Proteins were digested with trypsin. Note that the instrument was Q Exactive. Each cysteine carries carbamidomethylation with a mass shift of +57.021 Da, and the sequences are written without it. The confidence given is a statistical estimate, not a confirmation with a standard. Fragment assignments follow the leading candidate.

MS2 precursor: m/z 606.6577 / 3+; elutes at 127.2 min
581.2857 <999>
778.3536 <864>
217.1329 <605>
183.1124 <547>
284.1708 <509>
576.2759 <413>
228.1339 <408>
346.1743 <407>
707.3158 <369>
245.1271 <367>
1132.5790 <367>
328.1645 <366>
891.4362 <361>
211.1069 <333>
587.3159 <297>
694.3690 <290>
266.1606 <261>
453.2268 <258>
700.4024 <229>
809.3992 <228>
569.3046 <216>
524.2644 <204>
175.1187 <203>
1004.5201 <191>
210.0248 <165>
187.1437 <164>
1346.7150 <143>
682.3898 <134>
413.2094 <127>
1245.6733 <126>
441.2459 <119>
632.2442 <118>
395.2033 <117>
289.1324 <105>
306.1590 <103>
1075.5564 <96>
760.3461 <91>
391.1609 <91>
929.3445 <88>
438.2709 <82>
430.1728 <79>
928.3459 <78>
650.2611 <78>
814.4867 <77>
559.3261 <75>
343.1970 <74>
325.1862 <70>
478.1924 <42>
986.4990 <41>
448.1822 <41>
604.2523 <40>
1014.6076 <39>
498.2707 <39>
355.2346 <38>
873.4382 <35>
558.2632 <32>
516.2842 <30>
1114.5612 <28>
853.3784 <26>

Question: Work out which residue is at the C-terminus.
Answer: Lysine, symbol K.

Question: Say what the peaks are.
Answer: b2-NH3 211.1069, b2 228.1339, y2-H2O 266.1606, y2 284.1708, b3 325.1862, internal-PFT-H2O 328.1645, internal-TLGA 343.1970, internal-PFT 346.1743, internal-LGAL 355.2346, y3-H2O 395.2033, y3 413.2094, internal-YEH 430.1728, internal-PFTLG 516.2842, y4-H2O 558.2632, y4 576.2759, internal-PFTLGA 587.3159, y5 707.3158, y6-H2O 760.3461, y6 778.3536, y7 891.4362, y8 1004.5201, y9 1075.5564, y10-H2O 1114.5612, y10 1132.5790, y11 1245.6733, y12 1346.7150

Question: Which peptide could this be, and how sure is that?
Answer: LNPFTLGALIAMYEHK
ID confidence: 99%